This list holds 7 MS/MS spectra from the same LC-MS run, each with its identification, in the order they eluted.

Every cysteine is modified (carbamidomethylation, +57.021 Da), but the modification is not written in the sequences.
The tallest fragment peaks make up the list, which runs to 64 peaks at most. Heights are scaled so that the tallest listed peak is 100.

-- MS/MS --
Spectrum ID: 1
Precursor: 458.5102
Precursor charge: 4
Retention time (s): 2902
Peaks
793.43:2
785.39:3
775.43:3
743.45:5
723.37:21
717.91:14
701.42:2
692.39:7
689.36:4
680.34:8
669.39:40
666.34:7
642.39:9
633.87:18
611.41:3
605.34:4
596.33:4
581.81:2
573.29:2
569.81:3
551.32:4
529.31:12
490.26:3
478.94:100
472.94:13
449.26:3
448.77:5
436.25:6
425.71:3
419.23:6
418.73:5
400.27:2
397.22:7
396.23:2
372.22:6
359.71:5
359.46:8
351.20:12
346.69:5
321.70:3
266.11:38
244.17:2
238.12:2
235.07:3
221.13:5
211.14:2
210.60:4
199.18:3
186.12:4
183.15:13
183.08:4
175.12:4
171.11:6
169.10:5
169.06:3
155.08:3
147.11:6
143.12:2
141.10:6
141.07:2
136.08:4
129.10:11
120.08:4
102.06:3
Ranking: {"EGPLPAARPAGATLERPK": "99%"}
Mods: none | Cleavages seen: 9 of 17
Marked peaks: 102.06 is a1, 129.10 is y1-H2O, 141.10 is internal PA-CO, 147.11 is y1, 155.08 is internal GP, 169.06 is b2-H2O, 169.10 is internal PA, 183.15 is internal PL-CO, 211.14 is internal PL, 244.17 is y2, 266.11 is b3-H2O, 321.70 is y5²⁺, 372.22 is y6²⁺, 396.23 is internal PAAR, 400.27 is y3, 478.94 is y14³⁺, 529.31 is y4, 633.87 is y12²⁺, 642.39 is y5, 669.39 is y13²⁺, 717.91 is y14²⁺, 743.45 is y6

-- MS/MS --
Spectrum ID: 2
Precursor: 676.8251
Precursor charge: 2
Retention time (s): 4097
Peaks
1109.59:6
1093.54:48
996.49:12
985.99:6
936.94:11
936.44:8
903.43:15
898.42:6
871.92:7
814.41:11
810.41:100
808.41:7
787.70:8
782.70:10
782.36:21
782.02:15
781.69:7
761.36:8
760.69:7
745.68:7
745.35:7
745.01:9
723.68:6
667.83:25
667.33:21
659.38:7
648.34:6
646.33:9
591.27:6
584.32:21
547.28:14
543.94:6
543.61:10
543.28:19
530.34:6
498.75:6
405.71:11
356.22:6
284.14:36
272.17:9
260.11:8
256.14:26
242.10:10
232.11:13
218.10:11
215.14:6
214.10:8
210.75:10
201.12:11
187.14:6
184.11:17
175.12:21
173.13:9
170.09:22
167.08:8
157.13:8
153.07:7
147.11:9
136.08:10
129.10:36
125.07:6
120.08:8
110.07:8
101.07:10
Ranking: {"QMPWPEPQSPR": "99%"}
Mods: none | Cleavages seen: 6 of 10
Marked peaks: 101.07 is a1, 175.12 is y1, 232.11 is a2, 242.10 is b2-H2O, 260.11 is b2, 272.17 is y2, 405.71 is y7²⁺, 498.75 is y8²⁺, 547.28 is y9²⁺, 584.32 is y5, 810.41 is y7, 996.49 is y8, 1093.54 is y9

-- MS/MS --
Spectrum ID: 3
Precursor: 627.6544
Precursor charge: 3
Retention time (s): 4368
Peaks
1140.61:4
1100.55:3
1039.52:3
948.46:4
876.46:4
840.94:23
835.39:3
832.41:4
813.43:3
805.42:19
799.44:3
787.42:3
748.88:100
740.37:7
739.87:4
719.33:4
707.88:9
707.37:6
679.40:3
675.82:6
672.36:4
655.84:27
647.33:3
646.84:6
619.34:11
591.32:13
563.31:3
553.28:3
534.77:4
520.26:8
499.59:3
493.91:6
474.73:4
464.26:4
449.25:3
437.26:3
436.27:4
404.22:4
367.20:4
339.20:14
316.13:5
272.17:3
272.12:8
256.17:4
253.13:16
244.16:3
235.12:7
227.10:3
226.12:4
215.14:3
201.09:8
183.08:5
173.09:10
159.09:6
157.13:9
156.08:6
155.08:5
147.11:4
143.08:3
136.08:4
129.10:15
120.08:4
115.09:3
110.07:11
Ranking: {"EAAIWELEERHLQEK": "99%"}
Mods: none | Cleavages seen: 9 of 14
Marked peaks: 110.07 is immonium H, 115.09 is internal AA-CO, 129.10 is y1-H2O, 143.08 is internal AA, 147.11 is y1, 159.09 is immonium W, 173.09 is a2, 183.08 is b2-H2O, 201.09 is b2, 256.17 is internal AAI, 272.12 is b3, 316.13 is internal WE, 367.20 is b4-H2O, 404.22 is y3, 534.77 is y8²⁺, 553.28 is b5-H2O, 591.32 is y9²⁺, 646.84 is y10-H2O²⁺, 647.33 is y10-NH3²⁺, 655.84 is y10²⁺, 740.37 is y11-NH3²⁺, 748.88 is y11²⁺, 805.42 is y12²⁺, 840.94 is y13²⁺, 876.46 is y14²⁺

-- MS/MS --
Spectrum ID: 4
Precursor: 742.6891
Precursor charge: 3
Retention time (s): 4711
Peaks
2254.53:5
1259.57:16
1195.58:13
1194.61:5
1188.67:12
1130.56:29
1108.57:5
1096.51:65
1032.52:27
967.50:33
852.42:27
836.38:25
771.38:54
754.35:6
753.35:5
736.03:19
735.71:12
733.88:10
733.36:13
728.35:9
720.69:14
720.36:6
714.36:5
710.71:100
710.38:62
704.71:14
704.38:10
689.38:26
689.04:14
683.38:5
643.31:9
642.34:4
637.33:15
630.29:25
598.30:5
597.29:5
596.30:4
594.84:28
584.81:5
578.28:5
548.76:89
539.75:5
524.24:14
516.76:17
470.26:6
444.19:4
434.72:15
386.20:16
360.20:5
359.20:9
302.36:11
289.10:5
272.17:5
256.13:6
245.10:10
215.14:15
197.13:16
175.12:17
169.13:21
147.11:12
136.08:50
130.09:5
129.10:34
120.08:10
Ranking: {"KAQEWQPVYPM[+15.9949]SQLSFDR": "99%"}
Mods: oxidation on M11 | Cleavages seen: 9 of 17
Marked peaks: 120.08 is immonium F, 136.08 is immonium Y, 169.13 is internal PV-CO, 175.12 is y1, 197.13 is internal PV, 245.10 is internal PM[+15.9949], 386.20 is b6²⁺, 434.72 is b7²⁺, 444.19 is internal QEW, 516.76 is y9-CH4SO²⁺, 524.24 is y4, 539.75 is y9-H2O²⁺, 548.76 is y9²⁺, 630.29 is y10²⁺, 637.33 is y5, 643.31 is b5, 728.35 is y12²⁺, 754.35 is b6-NH3, 771.38 is b6, 852.42 is y7, 967.50 is b8, 1096.51 is y9, 1130.56 is b9, 1195.58 is y10-CH4SO, 1259.57 is y10

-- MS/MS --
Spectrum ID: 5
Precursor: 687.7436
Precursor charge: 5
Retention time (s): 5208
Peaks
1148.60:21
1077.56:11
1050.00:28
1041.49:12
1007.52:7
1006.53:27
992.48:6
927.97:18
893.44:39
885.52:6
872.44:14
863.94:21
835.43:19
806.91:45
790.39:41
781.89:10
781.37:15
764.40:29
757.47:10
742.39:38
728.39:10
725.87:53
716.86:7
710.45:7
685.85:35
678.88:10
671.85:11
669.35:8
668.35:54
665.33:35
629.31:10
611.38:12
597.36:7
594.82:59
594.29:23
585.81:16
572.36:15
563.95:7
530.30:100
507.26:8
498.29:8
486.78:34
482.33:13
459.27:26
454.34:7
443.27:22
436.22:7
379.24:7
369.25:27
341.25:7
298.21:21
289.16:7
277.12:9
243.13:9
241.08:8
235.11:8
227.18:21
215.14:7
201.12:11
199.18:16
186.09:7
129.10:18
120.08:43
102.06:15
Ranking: {"LEKEIETYHNLLEGGQEDFESSGAGKIGLGGR at M+1": "90%"}
Mods: none | Cleavages seen: 18 of 31
Marked peaks: 102.06 is immonium E, 120.08 is immonium F, 186.09 is internal GQ, 215.14 is a2, 243.13 is b2, 277.12 is internal FE, 289.16 is y3, 379.24 is y8²⁺, 443.27 is y10²⁺, 459.27 is y5, 486.78 is y11²⁺, 530.30 is y12²⁺, 572.36 is y6, 585.81 is y13-H2O²⁺, 594.82 is y13²⁺, 629.31 is b10²⁺, 668.35 is y14²⁺, 685.85 is b11²⁺, 716.86 is y15-H2O²⁺, 725.87 is y15²⁺, 742.39 is b6, 757.47 is y8, 790.39 is y16²⁺, 806.91 is b13²⁺, 835.43 is b14²⁺, 863.94 is b15²⁺, 885.52 is y10, 927.97 is b16²⁺, 992.48 is b17²⁺, 1041.49 is b18-NH3²⁺, 1050.00 is b18²⁺
Looks chimeric with: LLAALEVASAAM[+15.9949]AK [z=2] - 227.18 is b2, 298.21 is b3, 369.25 is b4, 436.22 is y4, 482.33 is b5, 507.26 is y5, 594.29 is y6, 611.38 is b6, 665.33 is y7, 710.45 is b7, 764.40 is y8, 893.44 is y9, 1006.53 is y10, 1077.56 is y11, 1148.60 is y12

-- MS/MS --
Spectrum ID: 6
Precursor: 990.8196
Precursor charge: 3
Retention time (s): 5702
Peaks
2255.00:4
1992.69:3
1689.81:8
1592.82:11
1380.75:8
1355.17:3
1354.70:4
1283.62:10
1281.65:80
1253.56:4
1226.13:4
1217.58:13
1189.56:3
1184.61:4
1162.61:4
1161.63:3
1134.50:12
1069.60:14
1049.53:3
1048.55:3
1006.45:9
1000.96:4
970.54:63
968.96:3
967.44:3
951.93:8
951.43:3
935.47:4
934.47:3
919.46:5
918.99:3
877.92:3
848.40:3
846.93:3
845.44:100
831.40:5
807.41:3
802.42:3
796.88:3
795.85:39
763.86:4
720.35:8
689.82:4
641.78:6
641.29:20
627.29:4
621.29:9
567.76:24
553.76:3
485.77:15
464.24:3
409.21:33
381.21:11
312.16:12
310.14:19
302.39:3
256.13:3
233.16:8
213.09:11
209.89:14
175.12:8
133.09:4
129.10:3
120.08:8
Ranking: {"IM[+15.9949]NHEDHLQFPPDVPDVPASAQDLIR": "90%"}
Mods: oxidation on M2 | Cleavages seen: 9 of 25
Marked peaks: 120.08 is immonium F, 175.12 is y1, 213.09 is internal PD, 256.13 is internal PAS, 310.14 is internal PPD, 312.16 is internal PDV, 409.21 is internal PPDV, 485.77 is y9²⁺, 567.76 is b9²⁺, 621.29 is internal PPDVPD, 641.29 is b10²⁺, 689.82 is b11²⁺, 795.85 is b13²⁺, 845.44 is y16²⁺, 918.99 is y17²⁺, 951.43 is b16²⁺, 970.54 is y9, 1000.96 is b17²⁺, 1006.45 is b8, 1069.60 is y10, 1134.50 is b9, 1184.61 is y11, 1217.58 is b10-CH4SO, 1380.75 is y13, 1592.82 is y15

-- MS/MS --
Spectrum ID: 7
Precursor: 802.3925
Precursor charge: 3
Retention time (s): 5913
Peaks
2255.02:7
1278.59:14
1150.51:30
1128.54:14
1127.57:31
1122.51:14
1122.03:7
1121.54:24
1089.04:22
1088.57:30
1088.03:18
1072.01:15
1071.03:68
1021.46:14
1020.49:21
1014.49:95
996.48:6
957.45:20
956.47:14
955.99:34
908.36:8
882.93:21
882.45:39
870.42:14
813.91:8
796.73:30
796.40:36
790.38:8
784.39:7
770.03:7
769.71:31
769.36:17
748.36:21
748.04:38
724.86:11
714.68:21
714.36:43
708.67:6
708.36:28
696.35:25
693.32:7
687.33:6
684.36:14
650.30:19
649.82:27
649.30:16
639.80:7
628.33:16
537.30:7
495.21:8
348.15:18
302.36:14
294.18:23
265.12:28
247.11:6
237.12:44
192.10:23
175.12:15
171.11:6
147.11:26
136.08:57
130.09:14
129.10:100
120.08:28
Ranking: {"YTTEFHELEKIGSGEFGSVFK": "99%"}
Mods: none | Cleavages seen: 17 of 20
Marked peaks: 120.08 is immonium F, 129.10 is y1-H2O, 130.09 is y1-NH3, 136.08 is immonium Y, 147.11 is y1, 171.11 is internal IG, 237.12 is a2, 247.11 is b2-H2O, 265.12 is b2, 294.18 is y2, 348.15 is b3-H2O, 495.21 is b4, 537.30 is y5, 628.33 is y12²⁺, 639.80 is b10²⁺, 684.36 is y6, 687.33 is b11-H2O²⁺, 696.35 is b11²⁺, 724.86 is b12²⁺, 748.04 is y20³⁺, 796.40 is precursor-H2O³⁺, 796.73 is precursor-NH3³⁺, 813.91 is y15²⁺, 870.42 is y8, 882.45 is y16²⁺, 908.36 is b7, 955.99 is y17²⁺, 957.45 is y9, 996.48 is y10-H2O, 1014.49 is y10, 1020.49 is y18²⁺, 1021.46 is b8, 1071.03 is y19²⁺, 1121.54 is y20²⁺, 1127.57 is y11, 1150.51 is b9, 1278.59 is b10

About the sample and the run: Source species: Homo sapiens. The study examines how HER2-positive BT-474 breast cancer cells respond to the kinase inhibitor lapatinib and how kinome reprogramming and signalling rewiring arise in an established lapatinib-resistant cell line model. Proteome, kinome and phosphoproteome were profiled by mass spectrometry in three biological replicates. The digestion used trypsin. Ions fragmented via HCD.